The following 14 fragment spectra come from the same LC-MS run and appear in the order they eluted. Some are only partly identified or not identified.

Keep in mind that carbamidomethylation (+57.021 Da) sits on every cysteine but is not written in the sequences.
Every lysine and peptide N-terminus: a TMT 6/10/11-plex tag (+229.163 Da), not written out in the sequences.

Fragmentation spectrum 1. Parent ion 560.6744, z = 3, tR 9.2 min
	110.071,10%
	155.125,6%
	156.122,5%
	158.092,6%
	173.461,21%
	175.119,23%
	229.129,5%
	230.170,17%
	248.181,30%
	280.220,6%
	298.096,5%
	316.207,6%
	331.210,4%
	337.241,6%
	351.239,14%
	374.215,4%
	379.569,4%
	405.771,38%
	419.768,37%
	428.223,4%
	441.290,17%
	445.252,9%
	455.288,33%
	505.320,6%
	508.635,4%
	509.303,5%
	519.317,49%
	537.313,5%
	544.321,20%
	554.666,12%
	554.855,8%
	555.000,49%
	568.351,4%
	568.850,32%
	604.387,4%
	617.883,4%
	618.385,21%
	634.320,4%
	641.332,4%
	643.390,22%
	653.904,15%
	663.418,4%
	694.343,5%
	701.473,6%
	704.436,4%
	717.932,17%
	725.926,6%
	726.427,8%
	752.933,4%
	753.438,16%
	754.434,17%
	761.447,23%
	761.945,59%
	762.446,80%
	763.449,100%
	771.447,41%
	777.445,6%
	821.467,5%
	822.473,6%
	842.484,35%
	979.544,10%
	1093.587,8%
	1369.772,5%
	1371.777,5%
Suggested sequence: KNHAQVVAQAR (0.99)
Formula: C67[13C]8H128N22[15N]2O19
Marked peaks: {"110.071": "imm. H", "158.092": "y1-NH3", "175.119": "y1", "229.129": "y2-NH3", "230.170": "whole tag", "351.239": "b2 2+", "374.215": "y3", "419.768": "b3 2+", "428.223": "y4-NH3", "445.252": "y4", "455.288": "b4 2+", "519.317": "b5 2+", "544.321": "y5", "554.666": "precursor-H2O 3+", "555.000": "precursor-NH3 3+", "568.850": "b6 2+", "618.385": "b7 2+", "643.390": "y6", "653.904": "b8 2+", "701.473": "b2", "717.932": "b9 2+", "771.447": "y7", "842.484": "y8", "979.544": "y9", "1093.587": "y10"}

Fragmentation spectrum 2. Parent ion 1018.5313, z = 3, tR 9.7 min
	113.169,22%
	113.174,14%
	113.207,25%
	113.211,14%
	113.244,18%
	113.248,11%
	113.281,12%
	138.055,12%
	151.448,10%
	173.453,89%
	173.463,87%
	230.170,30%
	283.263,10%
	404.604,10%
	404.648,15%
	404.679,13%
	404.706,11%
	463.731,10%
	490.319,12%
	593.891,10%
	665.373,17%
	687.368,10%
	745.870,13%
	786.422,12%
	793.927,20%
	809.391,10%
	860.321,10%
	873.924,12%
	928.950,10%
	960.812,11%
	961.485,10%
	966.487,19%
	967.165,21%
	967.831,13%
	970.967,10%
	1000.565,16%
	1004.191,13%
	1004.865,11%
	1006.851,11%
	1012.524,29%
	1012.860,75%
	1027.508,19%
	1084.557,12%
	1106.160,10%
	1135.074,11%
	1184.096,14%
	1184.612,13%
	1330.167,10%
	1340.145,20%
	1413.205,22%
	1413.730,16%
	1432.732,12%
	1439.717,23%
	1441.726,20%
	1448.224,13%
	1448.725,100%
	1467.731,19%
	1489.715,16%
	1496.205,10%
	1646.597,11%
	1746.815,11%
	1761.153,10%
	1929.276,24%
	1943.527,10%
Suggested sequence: SQNQVTIHSQDQEHGHKENK, carrying a sodium ion in place of a proton (+21.982 Da) at an undetermined site (0.40)
Marked peaks: {"230.170": "whole tag", "490.319": "y2", "687.368": "b4", "786.422": "b5", "809.391": "b12 2+", "873.924": "b13 2+", "970.967": "b15 2+", "1000.565": "b7", "1012.524": "precursor-H2O 3+", "1012.860": "precursor-NH3 3+", "1027.508": "y13 2+", "1184.096": "y16 2+", "1489.715": "b11", "1746.815": "b13"}

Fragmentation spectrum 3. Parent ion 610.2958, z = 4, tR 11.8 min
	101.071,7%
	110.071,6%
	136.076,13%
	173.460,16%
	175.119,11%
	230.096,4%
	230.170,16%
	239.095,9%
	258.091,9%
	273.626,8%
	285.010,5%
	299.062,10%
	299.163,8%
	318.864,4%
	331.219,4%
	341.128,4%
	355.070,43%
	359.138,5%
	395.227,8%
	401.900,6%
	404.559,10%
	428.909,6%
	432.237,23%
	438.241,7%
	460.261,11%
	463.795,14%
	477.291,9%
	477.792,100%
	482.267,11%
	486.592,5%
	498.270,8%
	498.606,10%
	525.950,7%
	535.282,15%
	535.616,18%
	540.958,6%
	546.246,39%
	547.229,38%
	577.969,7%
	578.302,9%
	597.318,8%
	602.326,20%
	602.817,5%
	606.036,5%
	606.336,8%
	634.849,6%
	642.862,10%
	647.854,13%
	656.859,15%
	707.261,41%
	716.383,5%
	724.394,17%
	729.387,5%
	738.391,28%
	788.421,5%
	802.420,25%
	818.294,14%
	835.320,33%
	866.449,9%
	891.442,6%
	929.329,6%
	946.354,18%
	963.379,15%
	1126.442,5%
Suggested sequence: TEHKPCTYQQCPCN(deam)R (0.85)
Formula: C95[13C]8H162N28[15N]2O32S3
Marked peaks: {"101.071": "imm. Q", "110.071": "imm. H", "136.076": "imm. Y", "175.119": "y1", "230.096": "int. PC-CO", "230.170": "whole tag", "258.091": "int. PC", "299.163": "b3 2+", "318.864": "b4 3+", "331.219": "b1", "341.128": "int. PCT-H2O", "359.138": "int. PCT", "404.559": "b6 3+", "438.241": "b7 3+", "460.261": "b2", "477.792": "b4 2+", "535.282": "b9 3+", "535.616": "b9 3+ M+1", "547.229": "y4", "577.969": "b10 3+", "578.302": "b10 3+ M+1", "597.318": "b3", "606.036": "precursor-NH3 4+", "606.336": "b6 2+", "647.854": "b7-H2O 2+", "656.859": "b7 2+", "707.261": "y5", "729.387": "b8-H2O 2+", "738.391": "b8 2+", "802.420": "b9 2+", "818.294": "y6-NH3", "835.320": "y6", "866.449": "b10 2+", "946.354": "y7-NH3", "963.379": "y7", "1126.442": "y8"}

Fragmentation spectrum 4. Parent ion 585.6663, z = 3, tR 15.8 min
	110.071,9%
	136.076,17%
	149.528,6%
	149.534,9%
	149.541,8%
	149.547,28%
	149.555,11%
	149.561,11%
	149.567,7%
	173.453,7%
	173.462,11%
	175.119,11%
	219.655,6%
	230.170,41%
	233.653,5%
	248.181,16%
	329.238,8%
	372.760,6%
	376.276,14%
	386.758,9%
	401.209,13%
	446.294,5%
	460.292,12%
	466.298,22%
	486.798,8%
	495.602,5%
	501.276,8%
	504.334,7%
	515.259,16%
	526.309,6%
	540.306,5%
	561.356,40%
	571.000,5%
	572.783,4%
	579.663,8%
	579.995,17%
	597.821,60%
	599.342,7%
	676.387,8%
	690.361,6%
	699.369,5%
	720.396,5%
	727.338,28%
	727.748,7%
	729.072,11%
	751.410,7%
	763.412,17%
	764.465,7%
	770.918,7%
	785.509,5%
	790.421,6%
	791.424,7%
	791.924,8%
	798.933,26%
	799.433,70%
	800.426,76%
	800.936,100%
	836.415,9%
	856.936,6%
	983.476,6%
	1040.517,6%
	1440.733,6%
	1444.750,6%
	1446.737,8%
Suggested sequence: GKGAFCN(deam)GQK (0.99)
Formula: C68[13C]12H130N17[15N]3O21S
Marked peaks: {"230.170": "whole tag", "376.276": "y1", "386.758": "b4 2+", "460.292": "b5 2+", "504.334": "y2", "540.306": "b6 2+", "561.356": "y3", "579.663": "precursor-H2O 3+", "579.995": "precursor-NH3 3+", "597.821": "b7 2+", "676.387": "y4", "690.361": "b9 2+", "836.415": "y5", "983.476": "y6"}

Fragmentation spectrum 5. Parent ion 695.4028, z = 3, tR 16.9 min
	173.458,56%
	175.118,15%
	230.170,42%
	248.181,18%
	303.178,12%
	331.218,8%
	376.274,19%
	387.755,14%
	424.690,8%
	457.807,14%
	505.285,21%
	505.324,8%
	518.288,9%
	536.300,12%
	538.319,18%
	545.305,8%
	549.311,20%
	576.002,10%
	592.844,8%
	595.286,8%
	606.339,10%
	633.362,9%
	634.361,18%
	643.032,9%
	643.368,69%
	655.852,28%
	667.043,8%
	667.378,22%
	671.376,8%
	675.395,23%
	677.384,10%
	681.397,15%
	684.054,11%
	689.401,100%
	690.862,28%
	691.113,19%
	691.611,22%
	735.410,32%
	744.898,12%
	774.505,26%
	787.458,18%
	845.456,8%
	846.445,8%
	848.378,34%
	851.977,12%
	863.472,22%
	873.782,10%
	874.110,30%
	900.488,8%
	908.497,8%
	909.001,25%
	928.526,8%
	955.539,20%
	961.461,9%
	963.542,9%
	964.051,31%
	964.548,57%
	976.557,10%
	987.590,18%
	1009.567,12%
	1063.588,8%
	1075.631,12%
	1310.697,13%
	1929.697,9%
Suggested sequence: EVGKDVSDEKLR and a sodium ion in place of a proton (+21.982 Da), position not fixed by the fragments (0.35)
Marked peaks: {"175.118": "y1", "230.170": "whole tag", "387.755": "y4 2+", "505.285": "b5 2+", "538.319": "y7 2+", "655.852": "b8 2+", "689.401": "precursor-H2O 3+", "774.505": "y4", "955.539": "b11 2+", "976.557": "y6", "1009.567": "b5", "1075.631": "y7", "1310.697": "b8"}

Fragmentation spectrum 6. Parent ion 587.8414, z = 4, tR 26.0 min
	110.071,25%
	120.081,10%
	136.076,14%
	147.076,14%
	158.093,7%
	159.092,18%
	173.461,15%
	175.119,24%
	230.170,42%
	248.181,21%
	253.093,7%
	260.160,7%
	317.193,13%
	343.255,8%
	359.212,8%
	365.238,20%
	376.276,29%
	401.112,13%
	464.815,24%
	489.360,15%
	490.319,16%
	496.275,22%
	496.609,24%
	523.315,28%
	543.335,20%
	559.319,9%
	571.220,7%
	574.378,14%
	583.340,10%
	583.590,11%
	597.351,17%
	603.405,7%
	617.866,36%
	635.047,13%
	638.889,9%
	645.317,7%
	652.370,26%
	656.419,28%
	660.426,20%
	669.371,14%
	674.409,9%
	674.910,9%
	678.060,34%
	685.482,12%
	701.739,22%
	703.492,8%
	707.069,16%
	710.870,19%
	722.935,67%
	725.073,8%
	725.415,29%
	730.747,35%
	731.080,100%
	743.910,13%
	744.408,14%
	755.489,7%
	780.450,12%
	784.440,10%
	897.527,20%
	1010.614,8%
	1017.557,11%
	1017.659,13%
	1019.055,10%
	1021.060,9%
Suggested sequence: ILKDEMN(deam)KEIEAAR (0.98)
Formula: C94[13C]12H181N22[15N]3O31S
Marked peaks: {"158.093": "y1-NH3", "175.119": "y1", "230.170": "whole tag", "317.193": "y3", "343.255": "b1", "464.815": "b4 2+", "523.315": "y7 2+", "559.319": "y5", "583.340": "precursor-H2O 4+", "583.590": "precursor-NH3 4+", "597.351": "b9 3+", "635.047": "b10 3+", "652.370": "b7 2+", "669.371": "y13 3+", "678.060": "b11 3+", "701.739": "b12 3+", "710.870": "y10 2+", "725.415": "b13 3+"}

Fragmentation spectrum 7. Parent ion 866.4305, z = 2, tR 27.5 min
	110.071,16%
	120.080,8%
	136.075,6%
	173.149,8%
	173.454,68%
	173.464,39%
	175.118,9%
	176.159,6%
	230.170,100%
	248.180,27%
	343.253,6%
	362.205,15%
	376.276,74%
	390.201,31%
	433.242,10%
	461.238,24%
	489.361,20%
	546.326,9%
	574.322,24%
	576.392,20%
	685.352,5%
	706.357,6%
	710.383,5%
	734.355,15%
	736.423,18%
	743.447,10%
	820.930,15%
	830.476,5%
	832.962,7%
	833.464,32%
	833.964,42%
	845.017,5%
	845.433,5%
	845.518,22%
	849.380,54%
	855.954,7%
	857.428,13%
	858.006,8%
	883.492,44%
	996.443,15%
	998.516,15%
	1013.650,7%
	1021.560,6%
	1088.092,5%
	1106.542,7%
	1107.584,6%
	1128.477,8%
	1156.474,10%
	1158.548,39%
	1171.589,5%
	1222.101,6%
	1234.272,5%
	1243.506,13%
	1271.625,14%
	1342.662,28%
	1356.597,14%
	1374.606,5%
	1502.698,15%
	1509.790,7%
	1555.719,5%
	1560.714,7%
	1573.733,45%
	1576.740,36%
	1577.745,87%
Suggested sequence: CALCDFCSLK (0.90)
Formula: C68[13C]8H124N16[15N]2O21S3
Marked peaks: {"120.080": "imm. F", "230.170": "whole tag", "362.205": "a1", "376.276": "y1", "390.201": "b1", "433.242": "a2", "461.238": "b2", "489.361": "y2", "546.326": "a3", "574.322": "b3", "576.392": "y3", "706.357": "a4", "734.355": "b4", "736.423": "y4", "849.380": "b5", "857.428": "precursor-H2O 2+", "883.492": "y5", "996.443": "b6", "998.516": "y6", "1128.477": "a7", "1156.474": "b7", "1158.548": "y7", "1243.506": "b8", "1271.625": "y8", "1342.662": "y9", "1356.597": "b9"}

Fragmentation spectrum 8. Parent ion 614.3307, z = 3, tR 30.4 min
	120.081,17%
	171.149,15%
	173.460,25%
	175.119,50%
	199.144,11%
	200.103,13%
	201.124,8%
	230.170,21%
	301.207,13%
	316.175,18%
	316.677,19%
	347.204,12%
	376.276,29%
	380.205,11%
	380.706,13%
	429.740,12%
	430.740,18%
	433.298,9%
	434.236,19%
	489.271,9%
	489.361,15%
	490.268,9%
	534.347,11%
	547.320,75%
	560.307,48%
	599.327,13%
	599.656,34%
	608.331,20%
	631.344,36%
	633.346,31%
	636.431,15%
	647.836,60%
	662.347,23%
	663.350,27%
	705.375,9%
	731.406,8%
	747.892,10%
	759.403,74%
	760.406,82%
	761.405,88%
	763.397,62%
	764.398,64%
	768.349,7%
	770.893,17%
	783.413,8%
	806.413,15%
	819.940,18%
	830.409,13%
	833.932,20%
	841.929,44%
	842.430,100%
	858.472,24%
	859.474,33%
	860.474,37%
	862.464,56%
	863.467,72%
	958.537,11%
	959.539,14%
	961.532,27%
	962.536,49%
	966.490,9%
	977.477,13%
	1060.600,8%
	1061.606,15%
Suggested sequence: no peptide assigned

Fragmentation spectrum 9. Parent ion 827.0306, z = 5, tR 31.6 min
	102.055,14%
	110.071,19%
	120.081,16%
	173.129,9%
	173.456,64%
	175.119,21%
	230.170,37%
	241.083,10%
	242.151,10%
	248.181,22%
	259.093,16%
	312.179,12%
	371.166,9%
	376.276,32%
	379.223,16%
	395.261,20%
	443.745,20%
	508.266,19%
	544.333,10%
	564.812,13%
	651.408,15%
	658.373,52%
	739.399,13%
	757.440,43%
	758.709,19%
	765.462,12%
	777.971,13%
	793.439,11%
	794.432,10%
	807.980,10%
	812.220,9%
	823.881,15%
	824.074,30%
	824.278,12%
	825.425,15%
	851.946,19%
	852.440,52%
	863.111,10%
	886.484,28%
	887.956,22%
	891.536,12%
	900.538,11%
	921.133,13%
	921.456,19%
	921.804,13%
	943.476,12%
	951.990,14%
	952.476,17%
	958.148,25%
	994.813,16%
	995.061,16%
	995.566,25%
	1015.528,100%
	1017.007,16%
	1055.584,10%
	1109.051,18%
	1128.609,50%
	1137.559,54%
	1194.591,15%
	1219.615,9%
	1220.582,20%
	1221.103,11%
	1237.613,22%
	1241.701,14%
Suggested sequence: LSNNVEELLQSSLSLGGQEQAPEHKQ(deam)EQGVEHR as its M+1 isotope (0.45); LSNNVEELLQSSLSLGGQEQAPEHKQEQ(deam)GVEHR as its M+1 isotope (0.45)
Marked peaks, assuming the first: {"102.055": "imm. E", "110.071": "imm. H", "175.119": "y1", "230.170": "whole tag", "241.083": "int. EE-H2O", "242.151": "int. LQ", "259.093": "int. EE", "312.179": "y2", "544.333": "b3", "658.373": "b4", "739.399": "y10 2+", "757.440": "b5", "758.709": "y18 3+", "825.425": "y20 3+", "852.440": "y12 2+", "863.111": "y21 3+", "886.484": "b6", "887.956": "y13 2+", "921.133": "y23 3+", "943.476": "y14-NH3 2+", "951.990": "y14 2+", "1015.528": "b7", "1109.051": "y17 2+", "1128.609": "b8", "1137.559": "y18 2+", "1237.613": "y20 2+", "1241.701": "b9"}

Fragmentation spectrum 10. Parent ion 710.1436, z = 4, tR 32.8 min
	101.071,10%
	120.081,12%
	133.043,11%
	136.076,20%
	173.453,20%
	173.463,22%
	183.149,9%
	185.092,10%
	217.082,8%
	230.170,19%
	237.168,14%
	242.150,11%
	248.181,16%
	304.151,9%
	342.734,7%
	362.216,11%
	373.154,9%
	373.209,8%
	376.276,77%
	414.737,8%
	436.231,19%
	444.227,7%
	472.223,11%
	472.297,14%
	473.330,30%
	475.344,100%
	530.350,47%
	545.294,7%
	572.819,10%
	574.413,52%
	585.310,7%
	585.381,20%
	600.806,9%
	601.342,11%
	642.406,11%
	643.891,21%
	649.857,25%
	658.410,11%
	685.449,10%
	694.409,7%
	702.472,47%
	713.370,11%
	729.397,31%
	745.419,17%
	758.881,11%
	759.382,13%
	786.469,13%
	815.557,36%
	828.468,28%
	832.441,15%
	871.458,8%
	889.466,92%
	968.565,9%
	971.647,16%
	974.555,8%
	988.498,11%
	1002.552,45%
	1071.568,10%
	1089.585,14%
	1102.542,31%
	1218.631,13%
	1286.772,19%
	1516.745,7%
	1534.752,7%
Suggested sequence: IELCSGLSEGGTTPSM(ox)GVLQVVK as its M+1 isotope (0.90)
Formula: C116[13C]8H212N28[15N]2O40S2
Marked peaks: {"101.071": "imm. Q", "133.043": "imm. C(cam)", "185.092": "int. PS", "217.082": "int. SE", "230.170": "whole tag", "242.150": "int. LQ", "376.276": "y1", "472.297": "b2", "475.344": "y2", "574.413": "y3", "585.381": "b3", "685.449": "y4-NH3", "702.472": "y4", "745.419": "b4", "815.557": "y5", "832.441": "b5", "871.458": "b6-H2O", "889.466": "b6", "971.647": "y7", "974.555": "a7", "1002.552": "b7", "1071.568": "b8-H2O", "1089.585": "b8", "1218.631": "b9", "1516.745": "b13-H2O", "1534.752": "b13"}

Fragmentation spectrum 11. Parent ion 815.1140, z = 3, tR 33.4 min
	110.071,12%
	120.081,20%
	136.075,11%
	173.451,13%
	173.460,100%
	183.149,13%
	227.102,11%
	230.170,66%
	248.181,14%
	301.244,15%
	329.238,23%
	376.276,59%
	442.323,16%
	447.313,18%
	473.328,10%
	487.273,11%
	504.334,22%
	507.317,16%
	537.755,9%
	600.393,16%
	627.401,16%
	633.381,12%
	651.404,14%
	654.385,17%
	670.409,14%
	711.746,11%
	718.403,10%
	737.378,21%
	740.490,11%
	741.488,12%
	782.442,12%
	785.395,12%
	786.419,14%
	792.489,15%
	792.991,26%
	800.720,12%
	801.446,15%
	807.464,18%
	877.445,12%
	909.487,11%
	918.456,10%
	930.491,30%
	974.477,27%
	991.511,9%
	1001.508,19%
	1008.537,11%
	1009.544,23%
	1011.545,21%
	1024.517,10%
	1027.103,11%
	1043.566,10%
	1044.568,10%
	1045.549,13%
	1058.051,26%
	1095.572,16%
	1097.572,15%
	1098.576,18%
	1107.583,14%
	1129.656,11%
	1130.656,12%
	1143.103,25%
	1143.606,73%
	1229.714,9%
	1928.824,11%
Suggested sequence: no peptide assigned

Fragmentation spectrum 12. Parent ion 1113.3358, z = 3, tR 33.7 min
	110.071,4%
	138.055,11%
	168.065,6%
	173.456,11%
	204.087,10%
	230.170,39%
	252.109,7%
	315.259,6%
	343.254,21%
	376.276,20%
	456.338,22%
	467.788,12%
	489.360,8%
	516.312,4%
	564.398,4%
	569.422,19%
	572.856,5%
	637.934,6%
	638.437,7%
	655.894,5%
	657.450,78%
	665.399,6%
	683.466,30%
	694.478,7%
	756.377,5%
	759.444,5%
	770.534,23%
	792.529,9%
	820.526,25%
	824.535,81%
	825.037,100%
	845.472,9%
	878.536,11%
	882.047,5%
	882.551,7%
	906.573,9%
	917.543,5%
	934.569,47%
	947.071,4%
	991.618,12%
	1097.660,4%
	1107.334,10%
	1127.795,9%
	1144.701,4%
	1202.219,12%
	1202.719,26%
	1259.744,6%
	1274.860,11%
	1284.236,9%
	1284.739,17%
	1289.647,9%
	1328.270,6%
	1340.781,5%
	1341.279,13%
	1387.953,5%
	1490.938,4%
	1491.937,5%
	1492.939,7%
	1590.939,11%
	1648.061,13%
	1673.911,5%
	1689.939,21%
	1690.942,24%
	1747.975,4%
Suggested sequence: LILNHNPLTTVEDPYLFKLPALK as its M+1 isotope (0.99)
Formula: C150[13C]12H261N32[15N]3O39
Marked peaks: {"110.071": "imm. H", "230.170": "whole tag", "252.109": "int. NH", "315.259": "a1", "343.254": "b1", "376.276": "y1", "456.338": "b2", "467.788": "b6 2+", "489.360": "y2", "516.312": "b7 2+", "564.398": "y6 2+", "569.422": "b3", "572.856": "b8 2+", "637.934": "y7 2+", "638.437": "y7 2+ M+1", "657.450": "y4", "683.466": "b4", "694.478": "y8 2+", "770.534": "y5", "792.529": "a5", "820.526": "b5", "824.535": "y10 2+", "825.037": "y10 2+ M+1", "845.472": "b13 2+", "878.536": "int. PYLFK", "882.047": "y11 2+", "882.551": "y11 2+ M+1", "906.573": "a6", "917.543": "b6-NH3", "934.569": "b6", "991.618": "int. PYLFKL", "1107.334": "precursor-NH3 3+", "1127.795": "y6", "1144.701": "b8", "1202.219": "y17 2+", "1202.719": "y17 2+ M+1", "1274.860": "y7", "1284.236": "b18 2+", "1284.739": "b18 2+ M+1", "1340.781": "b19 2+", "1341.279": "b19 2+ M+1", "1387.953": "y8", "1648.061": "y10", "1689.939": "b13", "1690.942": "b13 M+1"}

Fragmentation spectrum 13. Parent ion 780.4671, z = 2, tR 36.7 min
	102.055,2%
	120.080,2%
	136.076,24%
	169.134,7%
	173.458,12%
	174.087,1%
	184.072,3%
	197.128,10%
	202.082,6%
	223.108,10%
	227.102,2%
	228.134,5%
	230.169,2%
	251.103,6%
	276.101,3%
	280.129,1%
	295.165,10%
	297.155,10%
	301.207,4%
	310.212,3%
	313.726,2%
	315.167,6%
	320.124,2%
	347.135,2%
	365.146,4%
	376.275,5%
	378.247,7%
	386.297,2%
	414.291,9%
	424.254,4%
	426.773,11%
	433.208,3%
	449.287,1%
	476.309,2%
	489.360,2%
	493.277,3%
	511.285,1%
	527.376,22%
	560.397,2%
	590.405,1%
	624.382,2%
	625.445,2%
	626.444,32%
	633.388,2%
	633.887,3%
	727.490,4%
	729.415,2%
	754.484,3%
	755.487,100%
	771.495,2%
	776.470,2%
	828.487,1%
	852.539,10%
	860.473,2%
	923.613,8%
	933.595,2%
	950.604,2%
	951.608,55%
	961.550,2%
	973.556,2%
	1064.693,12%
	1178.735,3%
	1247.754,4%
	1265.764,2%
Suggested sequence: ALLVEPVINSYL (0.99)
Formula: C71[13C]4H123N14[15N]O20
Marked peaks: {"102.055": "imm. E", "136.076": "imm. Y", "169.134": "int. PV-CO", "174.087": "int. NS-CO", "184.072": "int. NS-H2O", "197.128": "int. PV", "202.082": "int. NS", "223.108": "int. SY-CO", "227.102": "int. EP", "228.134": "int. IN", "230.169": "whole tag", "251.103": "int. SY", "295.165": "y2", "297.155": "int. INS-H2O", "301.207": "b1", "310.212": "int. PVI", "315.167": "int. INS", "347.135": "int. NSY-H2O", "365.146": "int. NSY", "386.297": "a2", "414.291": "b2", "424.254": "int. PVIN", "511.285": "int. PVINS", "527.376": "b3", "626.444": "b4", "727.490": "a5", "755.487": "b5", "852.539": "b6", "923.613": "a7", "933.595": "b7-H2O", "951.608": "b7", "1064.693": "b8", "1178.735": "b9", "1247.754": "b10-H2O", "1265.764": "b10"}

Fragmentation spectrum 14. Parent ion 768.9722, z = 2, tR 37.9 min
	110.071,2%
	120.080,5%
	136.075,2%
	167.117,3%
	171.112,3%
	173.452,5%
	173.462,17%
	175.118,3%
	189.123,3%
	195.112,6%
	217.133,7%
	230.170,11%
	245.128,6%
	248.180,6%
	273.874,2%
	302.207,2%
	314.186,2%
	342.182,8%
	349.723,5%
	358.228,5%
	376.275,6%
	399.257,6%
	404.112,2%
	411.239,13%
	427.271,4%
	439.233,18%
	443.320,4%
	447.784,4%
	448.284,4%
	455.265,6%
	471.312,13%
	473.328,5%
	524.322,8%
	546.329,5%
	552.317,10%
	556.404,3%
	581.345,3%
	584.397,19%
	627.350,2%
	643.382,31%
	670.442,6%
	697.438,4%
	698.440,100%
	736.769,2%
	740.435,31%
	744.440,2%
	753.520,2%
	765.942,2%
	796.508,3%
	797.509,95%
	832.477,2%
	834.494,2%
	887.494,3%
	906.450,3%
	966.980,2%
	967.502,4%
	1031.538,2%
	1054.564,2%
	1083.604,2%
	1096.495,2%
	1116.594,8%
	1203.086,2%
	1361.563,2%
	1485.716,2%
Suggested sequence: GALINVPPPFLGL (0.99)
Formula: C72[13C]4H122N15[15N]O17
Marked peaks: {"120.080": "imm. F", "167.117": "int. PP-CO", "171.112": "y2-H2O", "189.123": "y2", "195.112": "int. PP", "217.133": "int. PF-CO", "230.170": "whole tag", "245.128": "int. PF", "302.207": "y3", "342.182": "int. PPF", "358.228": "b2", "439.233": "int. PPPF", "443.320": "a3", "455.265": "int. PPFL", "471.312": "b3", "546.329": "y5", "552.317": "int. PPPFL", "556.404": "a4", "584.397": "b4", "643.382": "y6", "670.442": "a5", "698.440": "b5", "740.435": "y7", "797.509": "b6"}

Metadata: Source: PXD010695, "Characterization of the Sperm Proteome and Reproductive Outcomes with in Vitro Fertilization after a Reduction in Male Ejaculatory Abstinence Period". The sample comes from Homo sapiens. Sample conditions: material: sperm from semen; clinical group: normal. Proteolysis was carried out with trypsin. Precursors were fragmented using HCD; instrument: Orbitrap Fusion.